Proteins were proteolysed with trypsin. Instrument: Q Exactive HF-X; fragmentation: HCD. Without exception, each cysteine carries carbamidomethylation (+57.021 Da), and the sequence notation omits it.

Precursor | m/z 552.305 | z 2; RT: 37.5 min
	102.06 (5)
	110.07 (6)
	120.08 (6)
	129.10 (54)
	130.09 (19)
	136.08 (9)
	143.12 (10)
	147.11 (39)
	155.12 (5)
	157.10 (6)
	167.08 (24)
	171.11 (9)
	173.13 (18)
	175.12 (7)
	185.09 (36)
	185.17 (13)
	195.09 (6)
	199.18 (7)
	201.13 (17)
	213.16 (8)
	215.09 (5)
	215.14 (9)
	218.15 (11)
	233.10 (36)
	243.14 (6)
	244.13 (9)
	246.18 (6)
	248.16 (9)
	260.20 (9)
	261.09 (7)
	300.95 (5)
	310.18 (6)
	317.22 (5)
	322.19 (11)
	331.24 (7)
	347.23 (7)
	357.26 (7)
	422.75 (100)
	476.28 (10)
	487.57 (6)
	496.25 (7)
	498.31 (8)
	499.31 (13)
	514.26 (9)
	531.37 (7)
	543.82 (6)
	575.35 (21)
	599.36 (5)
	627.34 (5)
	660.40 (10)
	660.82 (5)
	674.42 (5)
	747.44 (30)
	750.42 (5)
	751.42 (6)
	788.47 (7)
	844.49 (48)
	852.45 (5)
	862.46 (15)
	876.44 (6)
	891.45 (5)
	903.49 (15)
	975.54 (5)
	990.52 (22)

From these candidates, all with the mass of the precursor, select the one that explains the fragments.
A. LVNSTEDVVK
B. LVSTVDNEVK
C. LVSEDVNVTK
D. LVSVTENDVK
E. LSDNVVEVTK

Chosen: E (LSDNVVEVTK).

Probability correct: 90%
Fragment ions:
  102.06 Imm-E
  129.10 y1-H2O
  130.09 y1-NH3
  147.11 y1
  173.13 a2
  201.13 b2
  248.16 y2
  347.23 y3
  476.28 y4
  575.35 y5
  674.42 y6
  788.47 y7
  903.49 y8
  990.52 y9